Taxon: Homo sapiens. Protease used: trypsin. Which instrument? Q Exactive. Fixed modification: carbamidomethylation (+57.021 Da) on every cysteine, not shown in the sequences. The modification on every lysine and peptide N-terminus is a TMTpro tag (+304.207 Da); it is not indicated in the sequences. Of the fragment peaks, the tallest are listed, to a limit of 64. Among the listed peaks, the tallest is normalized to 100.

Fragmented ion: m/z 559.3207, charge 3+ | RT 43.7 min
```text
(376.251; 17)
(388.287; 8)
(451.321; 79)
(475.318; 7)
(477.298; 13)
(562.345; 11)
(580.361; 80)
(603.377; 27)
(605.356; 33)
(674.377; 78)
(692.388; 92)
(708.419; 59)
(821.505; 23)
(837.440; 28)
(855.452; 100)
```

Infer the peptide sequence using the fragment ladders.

The precursor is at m/z 559.3207, its charge is 3+, and its neutral mass is 1674.940 Da.

y series, read from the C-terminus, beginning at water plus a proton (19.018):
y1 451.321: +432.303 = K(+304.21)
y2 580.361: +129.040 = E
y3 708.419: +128.058 = Q
y4 821.505: +113.086 = L/I
Final y -> MH+: 854.44 = a gap of unknown composition

b ladder from the N-terminus, baseline proton = 1.007:
b1 376.251: +375.244 = A with the terminal +304.21
b2 477.298: +101.047 = T
b3 605.356: +128.058 = Q
b4 692.388: +87.032 = S
b5 855.452: +163.064 = Y

The sequence assigned to this spectrum is ATQSYLQEK, and its computed mass is 1674.944 Da. The mass differences alone cannot distinguish L from I.

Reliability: very strong, 99%
Labelled peaks:
* 451.321 = y1
* 580.361 = y2
* 708.419 = y3
* 821.505 = y4
* 376.251 = b1
* 477.298 = b2
* 605.356 = b3
* 692.388 = b4
* 855.452 = b5
* 562.345 = y2-H2O
* 674.377 = b4-H2O
* 837.440 = b5-H2O